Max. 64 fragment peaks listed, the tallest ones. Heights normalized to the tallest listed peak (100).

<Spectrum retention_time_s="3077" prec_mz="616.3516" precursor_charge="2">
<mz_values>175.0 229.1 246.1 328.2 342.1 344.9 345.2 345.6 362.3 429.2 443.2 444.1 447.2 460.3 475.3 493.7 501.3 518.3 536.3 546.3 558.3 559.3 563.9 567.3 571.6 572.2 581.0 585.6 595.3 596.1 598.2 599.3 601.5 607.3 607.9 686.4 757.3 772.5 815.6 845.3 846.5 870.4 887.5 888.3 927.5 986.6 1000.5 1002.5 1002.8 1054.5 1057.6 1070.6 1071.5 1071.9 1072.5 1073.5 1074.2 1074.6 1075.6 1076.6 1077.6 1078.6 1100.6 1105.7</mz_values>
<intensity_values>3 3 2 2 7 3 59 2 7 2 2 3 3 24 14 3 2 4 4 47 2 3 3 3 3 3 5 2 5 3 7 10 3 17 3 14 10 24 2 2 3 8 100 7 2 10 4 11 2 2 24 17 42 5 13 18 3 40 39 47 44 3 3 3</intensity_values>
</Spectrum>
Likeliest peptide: [+304.2071]-GLAPEDVAR
Estimated confidence: 99%
Modified residues: a TMTpro tag on the N-terminus | Elemental formula: C47[13C]7H91N13[15N]2O17 | Calculated monoisotopic mass: 1230.6893 Da | Mass error: -0.5 ppm | Backbone bonds with an ion: 7 of 8 | Protein match: HTH cro/C1-type domain-containing protein (KY5_5553c, A0A291QFU2) | Species: Streptomyces formicae | Stretches of unproven order: P4-E5
Fragment ions: 887.5 [b6], 345.2 [y3], 546.3 [b3], 1057.6 [b8], 460.3 [y4], 772.5 [b5], 607.3 [precursor-H2O^2], 686.4 [y6], 475.3 [b2], 986.6 [b7], 757.3 [y7], 870.4 [y8], 362.3 [b1], 888.3 [b6 13C], 518.3 [a3], 175.0 [y1], 229.1 [y2-NH3], 572.2 [y5-NH3], 443.2 [y4-NH3], 328.2 [y3-NH3], 246.1 [y2]

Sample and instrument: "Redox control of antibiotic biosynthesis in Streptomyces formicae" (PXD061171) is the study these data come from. Species: Streptomyces formicae. Recorded for this sample: material: whole-cell biomass; medium: SFM agar; time: 5 days growth. Proteins were cut into peptides with trypsin. Measured on Orbitrap Eclipse (CID). Fragments were measured at unit resolution, so match them within 0.5 m/z.